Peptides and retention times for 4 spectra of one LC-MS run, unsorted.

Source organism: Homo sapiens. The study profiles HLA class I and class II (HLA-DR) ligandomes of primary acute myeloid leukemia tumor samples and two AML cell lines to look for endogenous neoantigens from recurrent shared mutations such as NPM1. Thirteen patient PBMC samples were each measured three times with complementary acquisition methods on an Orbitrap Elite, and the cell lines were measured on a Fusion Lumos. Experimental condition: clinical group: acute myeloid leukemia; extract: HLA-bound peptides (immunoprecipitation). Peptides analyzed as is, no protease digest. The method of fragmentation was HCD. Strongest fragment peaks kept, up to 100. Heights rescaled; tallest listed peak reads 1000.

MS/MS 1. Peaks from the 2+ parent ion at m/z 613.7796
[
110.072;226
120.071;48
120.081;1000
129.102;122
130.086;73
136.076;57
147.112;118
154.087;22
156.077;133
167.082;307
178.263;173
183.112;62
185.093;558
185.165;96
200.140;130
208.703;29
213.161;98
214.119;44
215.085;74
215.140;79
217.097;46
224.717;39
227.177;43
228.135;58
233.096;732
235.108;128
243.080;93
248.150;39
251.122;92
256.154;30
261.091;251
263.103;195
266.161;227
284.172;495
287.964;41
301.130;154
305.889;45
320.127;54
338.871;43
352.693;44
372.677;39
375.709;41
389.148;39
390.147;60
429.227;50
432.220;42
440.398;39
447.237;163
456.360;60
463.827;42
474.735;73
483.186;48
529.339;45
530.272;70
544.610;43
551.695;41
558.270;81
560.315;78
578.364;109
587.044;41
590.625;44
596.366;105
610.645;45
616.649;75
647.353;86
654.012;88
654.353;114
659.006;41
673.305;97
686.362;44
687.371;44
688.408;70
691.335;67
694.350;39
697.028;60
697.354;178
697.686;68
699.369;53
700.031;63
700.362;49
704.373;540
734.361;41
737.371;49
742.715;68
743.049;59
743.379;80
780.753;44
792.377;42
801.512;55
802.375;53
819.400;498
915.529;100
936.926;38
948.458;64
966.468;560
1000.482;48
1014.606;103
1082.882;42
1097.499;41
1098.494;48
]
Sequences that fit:
1. EMFDGSLYHK, 99%
Fragment assignments: 120.081 (imm. F) | 233.096 (a2) | 966.468 (y8) | 704.373 (y6) | 819.400 (y7) | 284.172 (y2) | 261.091 (b2) | 266.161 (y2-H2O) | 110.072 (imm. H) | 263.103 (int(FD)) | 447.237 (y3) | 301.130 (int(YH)) | 235.108 (int(FD-CO)) | 129.102 (y1-H2O) | 147.112 (y1) | 243.080 (b2-H2O) | 647.353 (y5) | 560.315 (y4) | 474.735 (y8-H2O^2+) | 130.086 (y1-NH3) | 948.458 (y8-H2O) | 390.147 (b3-H2O) | 136.076 (imm. Y) | 320.127 (int(FDG)) | 802.375 (y7-NH3) | 429.227 (y3-H2O) | 1098.494 (y9 isotope) | 686.362 (y6-H2O) | 352.693 (y6^2+) | 1097.499 (y9)
RT (min): 56.8

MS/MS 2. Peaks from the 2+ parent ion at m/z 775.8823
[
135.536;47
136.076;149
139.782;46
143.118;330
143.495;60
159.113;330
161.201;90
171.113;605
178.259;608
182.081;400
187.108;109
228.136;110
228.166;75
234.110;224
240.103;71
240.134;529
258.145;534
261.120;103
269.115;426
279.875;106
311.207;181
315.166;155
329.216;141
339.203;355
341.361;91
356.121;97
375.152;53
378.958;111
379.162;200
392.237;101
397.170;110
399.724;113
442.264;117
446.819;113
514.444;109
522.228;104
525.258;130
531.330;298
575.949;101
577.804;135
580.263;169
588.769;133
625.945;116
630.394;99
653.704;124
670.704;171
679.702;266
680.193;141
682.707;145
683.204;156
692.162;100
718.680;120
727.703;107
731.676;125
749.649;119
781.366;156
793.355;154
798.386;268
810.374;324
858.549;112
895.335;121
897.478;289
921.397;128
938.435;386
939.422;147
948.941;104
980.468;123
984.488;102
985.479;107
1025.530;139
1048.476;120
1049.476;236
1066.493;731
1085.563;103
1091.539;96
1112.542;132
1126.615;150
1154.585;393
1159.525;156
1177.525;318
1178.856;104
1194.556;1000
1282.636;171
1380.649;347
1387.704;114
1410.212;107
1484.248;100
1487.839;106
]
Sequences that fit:
1. VASVQQQRQEQSY, 99%
Fragment assignments: 1194.556 (y9) | 1066.493 (y8) | 171.113 (b2) | 258.145 (b3) | 240.134 (b3-H2O) | 269.115 (y2) | 182.081 (y1) | 1154.585 (b10) | 938.435 (y7) | 339.203 (b4-H2O) | 1380.649 (y11) | 143.118 (a2) | 159.113 (int(SV-CO)) | 810.374 (y6) | 1177.525 (y9-NH3) | 897.478 (b8) | 1049.476 (y8-NH3) | 379.162 (y3-H2O) | 1282.636 (b11) | 315.166 (int(SVQ)) | 793.355 (y6-NH3) | 136.076 (imm. Y) | 1025.530 (b9) | 577.804 (b10^2+) | 588.769 (y9-H2O^2+) | 921.397 (y7-NH3) | 1048.476 (y8-H2O) | 397.170 (y3) | 228.136 (int(VQ)) | 187.108 (int(SV))
RT (min): 32.9

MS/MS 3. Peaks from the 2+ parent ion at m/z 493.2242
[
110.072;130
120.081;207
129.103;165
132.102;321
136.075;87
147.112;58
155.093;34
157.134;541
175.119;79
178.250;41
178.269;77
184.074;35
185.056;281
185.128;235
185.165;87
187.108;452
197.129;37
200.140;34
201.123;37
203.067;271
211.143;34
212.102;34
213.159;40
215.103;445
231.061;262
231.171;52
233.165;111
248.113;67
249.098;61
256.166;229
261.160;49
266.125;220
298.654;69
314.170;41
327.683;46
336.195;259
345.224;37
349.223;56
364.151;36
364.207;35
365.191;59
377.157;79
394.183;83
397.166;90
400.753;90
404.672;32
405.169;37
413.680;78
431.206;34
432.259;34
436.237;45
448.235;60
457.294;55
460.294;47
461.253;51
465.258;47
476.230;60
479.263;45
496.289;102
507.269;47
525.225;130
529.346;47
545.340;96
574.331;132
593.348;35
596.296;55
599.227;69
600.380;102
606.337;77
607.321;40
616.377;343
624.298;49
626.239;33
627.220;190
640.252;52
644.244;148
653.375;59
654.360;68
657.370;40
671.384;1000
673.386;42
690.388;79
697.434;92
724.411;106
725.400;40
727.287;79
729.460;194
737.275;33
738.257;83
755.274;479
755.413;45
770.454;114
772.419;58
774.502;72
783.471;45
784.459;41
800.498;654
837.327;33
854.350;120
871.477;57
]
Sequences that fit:
1. DDMQHQVL, 99%
Fragment assignments: 755.274 (b6) | 132.102 (y1) | 203.067 (a2) | 231.061 (b2) | 627.220 (b5) | 110.072 (imm. H) | 854.350 (b7) | 496.289 (y4) | 738.257 (b6-NH3) | 727.287 (a6) | 599.227 (a5) | 231.171 (y2) | 479.263 (y4-NH3) | 607.321 (y5-NH3) | 213.159 (y2-H2O) | 737.275 (b6-H2O) | 837.327 (b7-NH3)
Probably co-isolated: DVVPNATIR [z=2] - 175.119 (y1) | 215.103 (b2) | 314.170 (b3) | 574.331 (y5) | 671.384 (y6) | 770.454 (y7)
RT (min): 46.8

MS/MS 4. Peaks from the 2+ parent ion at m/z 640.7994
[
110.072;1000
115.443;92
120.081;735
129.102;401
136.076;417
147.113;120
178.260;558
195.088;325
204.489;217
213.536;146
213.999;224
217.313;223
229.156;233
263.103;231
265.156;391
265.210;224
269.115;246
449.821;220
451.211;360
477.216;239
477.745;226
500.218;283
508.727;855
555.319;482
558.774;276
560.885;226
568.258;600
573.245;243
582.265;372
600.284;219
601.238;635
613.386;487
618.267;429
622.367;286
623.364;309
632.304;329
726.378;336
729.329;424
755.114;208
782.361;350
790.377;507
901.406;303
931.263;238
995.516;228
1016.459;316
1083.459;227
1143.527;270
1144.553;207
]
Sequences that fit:
1. HGDQYKATDFV, 99%
Fragment assignments: 110.072 (imm. H) | 508.727 (b9^2+) | 120.081 (imm. F) | 601.238 (b5) | 729.329 (b6) | 136.076 (imm. Y) | 265.156 (y2) | 582.265 (b10^2+) | 451.211 (b8^2+) | 782.361 (b7-H2O) | 195.088 (b2) | 1016.459 (b9) | 901.406 (b8) | 500.218 (b9-NH3^2+) | 1143.527 (y10) | 573.245 (b10-H2O^2+) | 263.103 (int(DF))
RT (min): 53.3